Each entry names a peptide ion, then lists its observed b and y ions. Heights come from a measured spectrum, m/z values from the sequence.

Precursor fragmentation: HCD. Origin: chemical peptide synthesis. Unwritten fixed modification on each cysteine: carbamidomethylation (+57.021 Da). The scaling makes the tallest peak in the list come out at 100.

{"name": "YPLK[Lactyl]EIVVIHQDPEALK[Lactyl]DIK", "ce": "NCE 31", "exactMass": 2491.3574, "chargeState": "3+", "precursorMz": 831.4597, "peaks": [[147.113, 58, "y1"], [260.197, 68, "y2"], [261.123, 100, "b2"], [374.207, 11, "b3"], [380.234, 2, "y6++"], [493.282, 8, "y8++"], [574.324, 32, "b4"], [575.340, 27, "y4"], [632.869, 2, "b10++"], [683.354, 34, "y11++"], [688.424, 7, "y5"], [696.898, 16, "b11++"], [703.366, 13, "b5"], [754.411, 43, "b12++"], [759.461, 78, "y6"], [789.430, 14, "y13++"], [816.450, 9, "b6"], [888.504, 8, "y7"], [895.507, 22, "y15++"], [902.978, 7, "b15++"], [915.519, 17, "b7"], [959.520, 13, "b16++"], [960.028, 11, "y16++"], [985.556, 88, "y8"], [1014.587, 22, "b8"], [1060.086, 27, "y17++"], [1100.583, 31, "y9"], [1116.628, 30, "y18++"], [1127.671, 5, "b9"], [1173.633, 5, "b19++"], [1228.642, 24, "y10"], [1365.701, 18, "y11"], [1392.789, 1, "b11"], [1676.922, 1, "y14"]]}

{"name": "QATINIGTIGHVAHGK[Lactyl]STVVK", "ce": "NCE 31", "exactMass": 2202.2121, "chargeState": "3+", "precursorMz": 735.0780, "peaks": [[147.113, 100, "y1"], [173.128, 7, "y3++"], [200.103, 34, "b2"], [246.181, 9, "y2"], [301.151, 20, "b3"], [345.250, 6, "y3"], [446.297, 5, "y4"], [464.267, 2, "y8++"], [499.785, 8, "y9++"], [617.849, 7, "y11++"], [641.362, 2, "b6"], [646.359, 10, "y12++"], [702.902, 22, "y13++"], [707.383, 1, "b14++"], [733.445, 1, "y6"], [753.425, 5, "y14++"], [781.936, 38, "y15++"], [790.467, 7, "y7"], [799.431, 3, "b8"], [838.478, 27, "y16++"], [895.500, 46, "y17++"], [927.526, 9, "y8"], [998.563, 11, "y9"], [1002.565, 23, "y19++"], [1029.061, 4, "b20++"], [1038.084, 4, "y20++"], [1097.631, 7, "y10"], [1234.690, 2, "y11"], [1291.712, 5, "y12"], [1404.796, 2, "y13"], [1562.865, 1, "y15"]]}

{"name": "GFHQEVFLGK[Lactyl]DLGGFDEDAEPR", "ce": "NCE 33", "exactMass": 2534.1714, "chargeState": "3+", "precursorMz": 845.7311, "peaks": [[175.119, 7, "y1"], [272.172, 15, "y2"], [342.156, 1, "b3"], [470.215, 2, "b4"], [472.251, 7, "y4"], [587.278, 3, "y5"], [599.257, 4, "b5"], [665.825, 1, "b11++"], [698.326, 10, "b6"], [716.321, 7, "y6"], [831.348, 8, "y7"], [845.394, 100, "b7"], [845.900, 6, "y15++"], [958.478, 8, "b8"], [978.416, 5, "y8"], [1015.500, 4, "b9"], [1035.438, 12, "y9"], [1092.459, 27, "y10"], [1205.543, 5, "y11"], [1320.570, 6, "y12"], [1330.643, 3, "b11"], [1577.708, 2, "y14"]]}

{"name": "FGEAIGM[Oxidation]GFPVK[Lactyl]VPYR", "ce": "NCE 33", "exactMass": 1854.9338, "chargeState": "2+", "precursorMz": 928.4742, "peaks": [[175.119, 27, "y1"], [205.097, 18, "b2"], [334.140, 25, "b3"], [405.177, 36, "b4"], [435.235, 58, "y3"], [534.303, 17, "y4"], [711.360, 4, "b13++"], [734.420, 14, "y5"], [833.488, 5, "y6"], [930.541, 100, "y7"], [1077.609, 11, "y8"], [1134.631, 45, "y9"], [1338.688, 31, "y11"], [1451.771, 7, "y12"]]}

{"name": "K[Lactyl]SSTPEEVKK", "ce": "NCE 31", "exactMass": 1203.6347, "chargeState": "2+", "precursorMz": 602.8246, "peaks": [[147.113, 66, "y1"], [275.208, 44, "y2"], [288.155, 99, "b2"], [365.211, 3, "y6++"], [374.276, 28, "y3"], [375.187, 29, "b3"], [415.735, 1, "y7++"], [459.251, 2, "y8++"], [476.235, 15, "b4"], [502.767, 2, "y9++"], [503.319, 11, "y4"], [632.361, 1, "y5"], [702.330, 2, "b6"], [729.414, 84, "y6"], [830.462, 20, "y7"], [831.373, 6, "b7"], [917.494, 100, "y8"], [930.441, 4, "b8"], [1004.526, 72, "y9"], [1058.536, 6, "b9"]]}

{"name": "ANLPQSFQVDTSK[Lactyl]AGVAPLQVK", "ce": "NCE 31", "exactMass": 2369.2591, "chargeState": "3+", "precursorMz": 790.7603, "peaks": [[147.113, 13, "y1"], [186.087, 87, "b2"], [244.166, 8, "y4++"], [246.181, 12, "y2"], [292.692, 4, "y5++"], [299.171, 28, "b3"], [328.211, 2, "y6++"], [374.240, 12, "y3"], [377.745, 1, "y7++"], [396.224, 2, "b4"], [441.774, 1, "y9++"], [487.324, 4, "y4"], [524.283, 7, "b5"], [541.832, 3, "y10++"], [584.377, 89, "y5"], [611.315, 5, "b6"], [635.872, 1, "y12++"], [655.414, 65, "y6"], [744.870, 2, "b13++"], [754.482, 14, "y7"], [758.383, 15, "b7"], [780.389, 5, "b14++"], [806.949, 1, "y15++"], [808.899, 1, "b15++"], [811.504, 100, "y8"], [858.434, 2, "b16++"], [882.541, 59, "y9"], [886.442, 10, "b8"], [893.952, 1, "b17++"], [985.510, 9, "b9"], [1036.555, 4, "y19++"], [1082.657, 9, "y10"], [1093.097, 1, "y20++"], [1100.537, 5, "b10"], [1169.689, 4, "y11"], [1201.585, 7, "b11"], [1270.737, 1, "y12"], [1288.617, 6, "b12"], [1385.763, 6, "y13"], [1484.832, 1, "y14"], [1488.733, 1, "b13"], [1559.770, 1, "b14"], [1612.891, 1, "y15"], [1616.792, 1, "b15"], [1846.991, 1, "y17"]]}

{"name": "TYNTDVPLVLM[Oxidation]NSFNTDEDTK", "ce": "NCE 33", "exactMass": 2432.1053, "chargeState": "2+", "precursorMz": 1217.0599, "peaks": [[147.113, 28, "y1"], [248.160, 53, "y2"], [265.118, 100, "b2"], [363.187, 23, "y3"], [379.161, 59, "b3"], [480.209, 20, "b4"], [492.230, 27, "y4"], [595.236, 59, "b5"], [659.267, 23, "y11++"], [694.304, 28, "b6"], [708.305, 28, "y6"], [822.348, 47, "y7"], [870.411, 27, "y15++"], [969.416, 27, "y8"], [1056.448, 34, "y9"], [1170.491, 41, "y10"], [1317.526, 28, "y11"], [1430.610, 38, "y12"], [1739.816, 24, "y15"]]}

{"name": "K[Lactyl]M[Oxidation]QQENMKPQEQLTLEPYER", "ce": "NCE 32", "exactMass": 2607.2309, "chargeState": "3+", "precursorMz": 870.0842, "peaks": [[175.119, 65, "y1"], [282.642, 4, "y4++"], [302.642, 13, "b4++"], [304.162, 1, "y2"], [348.159, 62, "b2"], [367.163, 5, "b5++"], [476.217, 27, "b3"], [564.278, 69, "y4"], [639.322, 4, "y10++"], [666.308, 1, "b10++"], [693.320, 49, "y5"], [703.352, 19, "y11++"], [733.319, 5, "b5"], [751.878, 5, "y12++"], [794.858, 13, "b12++"], [806.404, 72, "y6"], [851.400, 7, "b13++"], [901.924, 3, "b14++"], [907.452, 100, "y7"], [938.467, 11, "y15++"], [958.466, 11, "b15++"], [978.402, 8, "b7"], [1002.988, 19, "y16++"], [1020.536, 9, "y8"], [1067.018, 11, "y17++"], [1131.047, 2, "y18++"], [1148.595, 17, "y9"], [1277.637, 7, "y10"], [1502.749, 50, "y12"]]}

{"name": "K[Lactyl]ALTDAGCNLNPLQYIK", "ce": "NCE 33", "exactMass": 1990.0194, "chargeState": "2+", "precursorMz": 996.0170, "peaks": [[147.113, 33, "y1"], [260.197, 10, "y2"], [272.160, 90, "b2"], [385.245, 100, "b3"], [423.260, 32, "y3"], [486.292, 11, "b4"], [551.319, 21, "y4"], [601.319, 6, "b5"], [761.456, 100, "y6"], [875.499, 35, "y7"], [988.583, 10, "y8"], [1102.625, 12, "y9"], [1319.678, 12, "y11"]]}

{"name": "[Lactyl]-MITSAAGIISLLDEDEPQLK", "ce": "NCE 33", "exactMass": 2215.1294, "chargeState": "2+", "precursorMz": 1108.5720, "peaks": [[147.113, 14, "y1"], [204.069, 6, "b1"], [260.197, 13, "y2"], [317.153, 48, "b2"], [388.255, 3, "y3"], [418.201, 38, "b3"], [485.308, 100, "y4"], [505.233, 12, "b4"], [576.270, 33, "b5"], [614.351, 27, "y5"], [647.307, 47, "b6"], [704.328, 56, "b7"], [729.378, 11, "y6"], [817.412, 17, "b8"], [858.420, 14, "y7"], [930.496, 4, "b9"], [973.447, 25, "y8"], [1086.531, 23, "y9"], [1199.615, 14, "y10"], [1286.647, 37, "y11"], [1399.731, 37, "y12"], [1512.816, 5, "y13"], [1569.837, 13, "y14"], [1640.874, 9, "y15"], [1711.911, 2, "y16"], [1798.943, 2, "y17"]]}

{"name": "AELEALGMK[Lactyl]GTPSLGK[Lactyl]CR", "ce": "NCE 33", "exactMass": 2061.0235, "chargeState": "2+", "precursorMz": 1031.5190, "peaks": [[175.119, 100, "y1"], [201.087, 42, "b2"], [314.171, 52, "b3"], [514.251, 43, "b5"], [1047.525, 41, "y9"], [1435.703, 47, "y12"]]}